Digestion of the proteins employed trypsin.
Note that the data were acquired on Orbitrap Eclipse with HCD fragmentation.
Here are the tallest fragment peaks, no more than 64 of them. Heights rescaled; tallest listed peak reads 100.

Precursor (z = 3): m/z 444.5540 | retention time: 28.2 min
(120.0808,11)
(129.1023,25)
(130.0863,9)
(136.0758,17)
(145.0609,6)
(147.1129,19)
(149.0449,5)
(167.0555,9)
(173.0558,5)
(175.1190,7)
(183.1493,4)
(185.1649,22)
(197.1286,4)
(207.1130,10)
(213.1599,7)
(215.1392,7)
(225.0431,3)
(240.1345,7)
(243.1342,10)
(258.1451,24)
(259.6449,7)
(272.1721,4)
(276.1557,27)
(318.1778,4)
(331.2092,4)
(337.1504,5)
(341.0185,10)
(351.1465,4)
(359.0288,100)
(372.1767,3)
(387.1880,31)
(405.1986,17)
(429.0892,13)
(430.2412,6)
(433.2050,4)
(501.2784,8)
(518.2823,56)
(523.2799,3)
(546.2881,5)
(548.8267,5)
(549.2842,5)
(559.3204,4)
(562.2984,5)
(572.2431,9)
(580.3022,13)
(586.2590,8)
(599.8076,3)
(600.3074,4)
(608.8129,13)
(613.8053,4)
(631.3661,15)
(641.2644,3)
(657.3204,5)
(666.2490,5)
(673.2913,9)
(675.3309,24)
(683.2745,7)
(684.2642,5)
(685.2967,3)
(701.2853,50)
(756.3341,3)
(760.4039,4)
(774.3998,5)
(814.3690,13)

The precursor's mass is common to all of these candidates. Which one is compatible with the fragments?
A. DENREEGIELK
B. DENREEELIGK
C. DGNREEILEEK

Option C: DGNREEILEEK. The b and y ions that match come to 2 for A, 2 for B and 15 for C.

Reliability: confident, 99%
Labelled peaks:
  129.1023 y1-H2O
  130.0863 y1-NH3
  145.0609 a2
  147.1129 y1
  173.0558 b2
  215.1392 internal EI-CO
  243.1342 internal EI
  258.1451 y2-H2O
  259.6449 y4(2+)
  276.1557 y2
  351.1465 b6(2+)
  372.1767 internal EEI
  387.1880 y3-H2O
  405.1986 y3
  518.2823 y4
  523.2799 y8(2+)
  572.2431 b5
  580.3022 y9(2+)
  599.8076 y10-H2O(2+)
  600.3074 y10-H2O(2+) iso1
  608.8129 y10(2+)
  631.3661 y5
  673.2913 a6
  683.2745 b6-H2O
  684.2642 b6-NH3
  701.2853 b6
  760.4039 y6
  814.3690 b7
Further peaks fit a co-eluting peptide: LVEIDNGK, charge 2, m/z 444.25; its peaks: b2 213.1599, y3 318.1778, y4 433.2050, y5 546.2881, y6 675.3309, y7 774.3998